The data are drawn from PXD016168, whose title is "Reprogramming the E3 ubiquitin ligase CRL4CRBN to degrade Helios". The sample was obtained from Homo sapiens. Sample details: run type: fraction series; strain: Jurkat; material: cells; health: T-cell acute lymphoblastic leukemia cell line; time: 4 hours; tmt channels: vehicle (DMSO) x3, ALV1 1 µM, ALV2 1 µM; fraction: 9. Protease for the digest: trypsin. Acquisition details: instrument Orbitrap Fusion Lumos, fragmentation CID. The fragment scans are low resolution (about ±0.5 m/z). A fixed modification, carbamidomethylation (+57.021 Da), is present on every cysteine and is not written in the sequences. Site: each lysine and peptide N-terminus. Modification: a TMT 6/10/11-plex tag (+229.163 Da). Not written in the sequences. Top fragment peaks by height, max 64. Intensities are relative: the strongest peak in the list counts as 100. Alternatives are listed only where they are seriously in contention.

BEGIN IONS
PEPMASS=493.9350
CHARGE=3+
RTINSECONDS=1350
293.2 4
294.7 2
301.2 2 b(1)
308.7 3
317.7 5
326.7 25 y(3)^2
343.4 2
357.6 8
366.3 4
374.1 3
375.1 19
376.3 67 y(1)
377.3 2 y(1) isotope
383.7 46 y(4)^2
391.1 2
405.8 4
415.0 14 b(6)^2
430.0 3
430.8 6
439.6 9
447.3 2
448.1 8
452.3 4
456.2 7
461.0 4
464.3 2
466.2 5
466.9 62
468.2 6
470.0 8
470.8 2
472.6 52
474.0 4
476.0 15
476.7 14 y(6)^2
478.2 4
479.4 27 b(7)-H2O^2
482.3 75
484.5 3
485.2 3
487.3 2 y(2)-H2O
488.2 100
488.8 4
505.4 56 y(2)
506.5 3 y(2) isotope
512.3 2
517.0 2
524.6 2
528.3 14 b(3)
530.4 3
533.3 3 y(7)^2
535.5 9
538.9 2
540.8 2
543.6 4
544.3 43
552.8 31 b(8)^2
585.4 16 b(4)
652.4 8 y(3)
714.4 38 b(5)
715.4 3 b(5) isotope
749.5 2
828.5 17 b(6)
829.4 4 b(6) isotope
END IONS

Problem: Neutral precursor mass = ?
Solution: It comes to 1478.783 Da, via (m/z − 1.00728) × 3.

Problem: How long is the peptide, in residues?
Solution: 9 residues.

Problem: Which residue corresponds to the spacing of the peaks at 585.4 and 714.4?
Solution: Difference 129.0, in line with glutamate (E) (residue mass 129.0).

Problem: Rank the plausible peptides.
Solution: ANLGENM(+15.99)EK, 99%

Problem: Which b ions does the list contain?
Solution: b1, b3, b4, b5, b6 and b8.